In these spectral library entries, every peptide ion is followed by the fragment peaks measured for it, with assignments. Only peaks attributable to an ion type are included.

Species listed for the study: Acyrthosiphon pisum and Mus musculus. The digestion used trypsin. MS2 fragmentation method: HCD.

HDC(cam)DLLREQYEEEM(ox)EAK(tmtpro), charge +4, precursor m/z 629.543
m/z: 110.071; Int: 35 = immonium H
m/z: 136.076; Int: 100 = immonium Y
m/z: 253.093; Int: 11 = b2+
m/z: 305.215; Int: 6 = intact tag
m/z: 451.321; Int: 33 = y1+
m/z: 522.358; Int: 22 = y2+
m/z: 528.151; Int: 5 = b4+
m/z: 584.265; Int: 14 = b9++
m/z: 651.401; Int: 11 = y3+
m/z: 665.797; Int: 11 = b10++
m/z: 730.318; Int: 20 = b11++
m/z: 794.839; Int: 22 = b12++
m/z: 850.355; Int: 4 = b13-H2O++
m/z: 859.361; Int: 15 = b13++
Match confidence: 99%

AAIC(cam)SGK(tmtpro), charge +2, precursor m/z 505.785
m/z: 115.087; Int: 10 = a2+
m/z: 143.082; Int: 13 = b2+
m/z: 157.134; Int: 6 = AI-CO internal
m/z: 185.128; Int: 2 = AI internal
m/z: 220.075; Int: 10 = C(cam)S-CO internal
m/z: 238.155; Int: 1 = b3-H2O+
m/z: 246.127; Int: 4 = IC(cam)-CO internal
m/z: 248.070; Int: 7 = C(cam)S internal
m/z: 256.166; Int: 10 = b3+
m/z: 274.122; Int: 7 = IC(cam) internal
m/z: 287.081; Int: 1 = C(cam)SG-H2O internal
m/z: 305.091; Int: 1 = C(cam)SG internal
m/z: 305.215; Int: 6 = intact tag
m/z: 369.200; Int: 8 = y4-H2O++
m/z: 378.206; Int: 11 = y4++
m/z: 451.320; Int: 20 = y1+
m/z: 508.341; Int: 69 = y2+
m/z: 577.363; Int: 6 = y3-H2O+
m/z: 595.373; Int: 100 = y3+
m/z: 737.393; Int: 3 = y4-H2O+
m/z: 738.377; Int: 3 = y4-NH3+
m/z: 755.404; Int: 56 = y4+
m/z: 868.488; Int: 3 = y5+
Match confidence: 98%

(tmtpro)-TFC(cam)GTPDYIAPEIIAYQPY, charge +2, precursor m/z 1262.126
m/z: 120.081; Int: 4 = immonium F
m/z: 136.076; Int: 35 = immonium Y
m/z: 169.097; Int: 5 = AP internal
m/z: 181.097; Int: 8 = TP-H2O internal
m/z: 182.081; Int: 16 = y1+
m/z: 199.108; Int: 12 = TP internal
m/z: 207.113; Int: 6 = AY-CO internal
m/z: 209.092; Int: 7 = PE-H2O internal
m/z: 213.087; Int: 12 = PD internal
m/z: 227.103; Int: 61 = PE internal
m/z: 235.108; Int: 4 = AY internal
m/z: 279.134; Int: 61 = y2+
m/z: 292.129; Int: 8 = YQ internal
m/z: 298.140; Int: 16 = APE internal
m/z: 305.215; Int: 4 = intact tag
m/z: 340.187; Int: 48 = PEI internal
m/z: 363.167; Int: 3 = AYQ internal
m/z: 376.150; Int: 11 = PDY internal
m/z: 389.182; Int: 18 = y3-H2O+
m/z: 390.166; Int: 4 = y3-NH3+
m/z: 406.262; Int: 11 = b1+
m/z: 411.224; Int: 16 = IAPE internal
m/z: 453.271; Int: 12 = PEII internal
m/z: 489.235; Int: 4 = PDYI internal
m/z: 524.308; Int: 15 = PEIIA internal
m/z: 553.331; Int: 9 = b2+
m/z: 560.272; Int: 5 = PDYIA internal
m/z: 687.372; Int: 4 = PEIIAY internal
m/z: 713.361; Int: 14 = b3+
m/z: 770.383; Int: 13 = b4+
m/z: 843.436; Int: 14 = a5+
m/z: 853.421; Int: 7 = b5-H2O+
m/z: 871.431; Int: 100 = b5+
m/z: 1083.511; Int: 48 = b7+
m/z: 1218.579; Int: 8 = a8+
m/z: 1246.575; Int: 44 = b8+
m/z: 1331.664; Int: 5 = a9+
m/z: 1359.659; Int: 45 = b9+
m/z: 1360.662; Int: 46 = b9+ isotope
m/z: 1412.685; Int: 4 = b10-H2O+
m/z: 1413.687; Int: 4 = b10-H2O+ isotope
m/z: 1430.696; Int: 60 = b10+
m/z: 1431.699; Int: 66 = b10+ isotope
Match confidence: 99%

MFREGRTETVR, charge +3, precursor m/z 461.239
m/z: 112.087; Int: 13 = immonium R-NH3
m/z: 120.081; Int: 21 = immonium F
m/z: 158.092; Int: 12 = y1-NH3+
m/z: 175.119; Int: 48 = y1+
m/z: 251.121; Int: 25 = a2+
m/z: 257.161; Int: 3 = y2-NH3+
m/z: 274.188; Int: 5 = y2+
m/z: 375.235; Int: 18 = y3+
m/z: 389.195; Int: 9 = b6++
m/z: 409.728; Int: 34 = y7++
m/z: 417.559; Int: 4 = y10+++
m/z: 435.217; Int: 8 = b3+
m/z: 455.235; Int: 9 = prec-H2O+++
m/z: 455.565; Int: 10 = prec-NH3+++
m/z: 465.244; Int: 4 = y8-H2O++
m/z: 474.249; Int: 16 = y8++
m/z: 486.268; Int: 5 = y4-H2O+
m/z: 490.243; Int: 10 = FREG internal
m/z: 504.240; Int: 20 = b8++
m/z: 504.278; Int: 14 = y4+
m/z: 536.265; Int: 8 = a4+
m/z: 543.786; Int: 35 = y9-NH3++
m/z: 545.759; Int: 9 = b9-H2O++
m/z: 554.764; Int: 18 = b9++
m/z: 564.260; Int: 8 = b4+
m/z: 587.314; Int: 4 = y5-H2O+
m/z: 604.298; Int: 4 = b10++
m/z: 605.325; Int: 23 = y5+
m/z: 617.320; Int: 100 = y10-NH3++
m/z: 760.355; Int: 5 = b6-NH3+
m/z: 801.422; Int: 5 = y7-NH3+
m/z: 930.465; Int: 7 = y8-NH3+
Match confidence: 99%

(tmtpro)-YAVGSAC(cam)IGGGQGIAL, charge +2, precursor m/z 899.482
m/z: 115.050; Int: 4 = GG internal
m/z: 143.118; Int: 9 = AV-CO internal
m/z: 171.113; Int: 7 = AV internal
m/z: 172.072; Int: 4 = GGG internal
m/z: 186.087; Int: 19 = GQ internal
m/z: 203.139; Int: 12 = y2+
m/z: 242.150; Int: 5 = GIA internal
m/z: 243.109; Int: 14 = GGQ internal
m/z: 299.172; Int: 5 = QGI internal
m/z: 300.130; Int: 16 = GGGQ internal
m/z: 305.215; Int: 5 = intact tag
m/z: 331.144; Int: 3 = C(cam)IG internal
m/z: 440.283; Int: 6 = a1+
m/z: 468.278; Int: 28 = b1+
m/z: 539.315; Int: 40 = b2+
m/z: 610.389; Int: 7 = a3+
m/z: 638.384; Int: 62 = b3+
m/z: 695.405; Int: 25 = b4+
m/z: 754.442; Int: 5 = a5+
m/z: 764.427; Int: 13 = b5-H2O+
m/z: 782.437; Int: 35 = b5+
m/z: 825.479; Int: 7 = a6+
m/z: 835.464; Int: 16 = b6-H2O+
m/z: 853.474; Int: 64 = b6+
m/z: 985.510; Int: 24 = a7+
m/z: 1013.505; Int: 100 = b7+
m/z: 1098.595; Int: 10 = a8+
m/z: 1126.589; Int: 36 = b8+
m/z: 1183.611; Int: 21 = b9+
m/z: 1240.632; Int: 13 = b10+
m/z: 1297.654; Int: 12 = b11+
m/z: 1425.713; Int: 4 = b12+
m/z: 1482.734; Int: 4 = b13+
Match confidence: 99%